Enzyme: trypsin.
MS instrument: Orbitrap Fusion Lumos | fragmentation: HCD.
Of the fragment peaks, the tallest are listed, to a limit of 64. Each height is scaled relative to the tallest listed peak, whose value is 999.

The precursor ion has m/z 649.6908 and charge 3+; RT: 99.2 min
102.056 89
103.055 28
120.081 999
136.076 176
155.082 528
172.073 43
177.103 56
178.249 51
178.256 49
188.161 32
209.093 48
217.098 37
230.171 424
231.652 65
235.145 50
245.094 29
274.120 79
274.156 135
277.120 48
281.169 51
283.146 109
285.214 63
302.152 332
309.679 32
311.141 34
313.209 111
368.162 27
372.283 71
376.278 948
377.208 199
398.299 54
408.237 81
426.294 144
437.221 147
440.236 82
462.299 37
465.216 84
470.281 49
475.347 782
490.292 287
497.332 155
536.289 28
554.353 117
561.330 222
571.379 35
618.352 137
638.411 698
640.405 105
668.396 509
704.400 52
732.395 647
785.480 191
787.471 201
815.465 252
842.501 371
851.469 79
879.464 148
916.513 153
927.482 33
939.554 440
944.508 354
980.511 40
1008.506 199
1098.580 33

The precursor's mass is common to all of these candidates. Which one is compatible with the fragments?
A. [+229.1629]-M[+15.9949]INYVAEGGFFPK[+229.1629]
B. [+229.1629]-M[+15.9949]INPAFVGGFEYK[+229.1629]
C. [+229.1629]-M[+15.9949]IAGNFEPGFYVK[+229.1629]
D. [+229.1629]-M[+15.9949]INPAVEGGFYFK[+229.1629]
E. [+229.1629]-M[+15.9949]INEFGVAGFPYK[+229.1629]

The answer is C. The counts of b and y ions that match are 3 for A, 5 for B, 14 for C, 3 for D and 3 for E.

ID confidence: high, 99%
Peak annotations: 102.056 immonium E, 120.081 immonium F, 136.076 immonium Y, 155.082 internal-PG, 172.073 internal-GN, 230.171 tag ion, 277.120 internal-FE, 283.146 internal-FY-CO, 302.152 internal-PGF, 311.141 internal-FY, 368.162 internal-GFY, 376.278 y1, 377.208 b1, 426.294 b2-CH4SO, 462.299 a2, 465.216 internal-PGFY, 470.281 y6^2, 475.347 y2, 490.292 b2, 497.332 b3-CH4SO, 554.353 b4-CH4SO, 561.330 b3, 618.352 b4, 638.411 y3, 668.396 b5-CH4SO, 704.400 a5, 732.395 b5, 785.480 y4, 815.465 b6-CH4SO, 842.501 y5, 851.469 a6, 879.464 b6, 939.554 y6, 944.508 b7-CH4SO, 980.511 a7, 1008.506 b7, 1098.580 b9-CH4SO